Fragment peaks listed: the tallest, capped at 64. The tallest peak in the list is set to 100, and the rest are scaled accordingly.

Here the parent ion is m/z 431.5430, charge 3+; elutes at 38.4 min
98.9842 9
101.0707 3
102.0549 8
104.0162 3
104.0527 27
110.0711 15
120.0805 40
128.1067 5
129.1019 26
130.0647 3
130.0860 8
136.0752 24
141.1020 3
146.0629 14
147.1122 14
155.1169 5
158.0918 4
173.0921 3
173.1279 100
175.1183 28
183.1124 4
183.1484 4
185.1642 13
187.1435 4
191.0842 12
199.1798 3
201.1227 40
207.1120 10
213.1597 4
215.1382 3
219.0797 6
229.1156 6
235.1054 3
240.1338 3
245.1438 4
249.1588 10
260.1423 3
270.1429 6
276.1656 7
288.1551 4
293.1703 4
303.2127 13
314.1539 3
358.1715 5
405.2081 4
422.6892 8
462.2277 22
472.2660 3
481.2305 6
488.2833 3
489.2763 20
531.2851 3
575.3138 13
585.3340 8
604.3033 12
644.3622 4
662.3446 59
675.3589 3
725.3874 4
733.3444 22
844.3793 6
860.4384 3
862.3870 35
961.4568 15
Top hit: MSLVEEDGEKR
Estimated probability: 99%
Also possible: none close
PTMs: none | Bonds covered: 8 of 10 | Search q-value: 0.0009
Peak labels: 175.1183 y1; 303.2127 y2; 489.2763 y4; 245.1438 y4^2; 604.3033 y5; 733.3444 y6; 862.3870 y7; 961.4568 y8; 481.2305 y8^2; 219.0797 b2; 158.0918 y1-NH3; 358.1715 y6-H2O^2; 844.3793 y7-H2O; 422.6892 y7-H2O^2; 314.1539 b3-H2O; 191.0842 a2; 102.0549 immonium E; 104.0527 immonium M

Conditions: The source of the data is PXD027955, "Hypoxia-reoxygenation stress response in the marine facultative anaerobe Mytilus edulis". The sample comes from Mytilus edulis. Sample conditions: material: digestive gland mitochondria; extract: phosphoprotein enrichment; treatment: hypoxia-reoxygenation (10 min anoxia, 15 min reoxygenation). Cleaved with trypsin. Run on Q Exactive.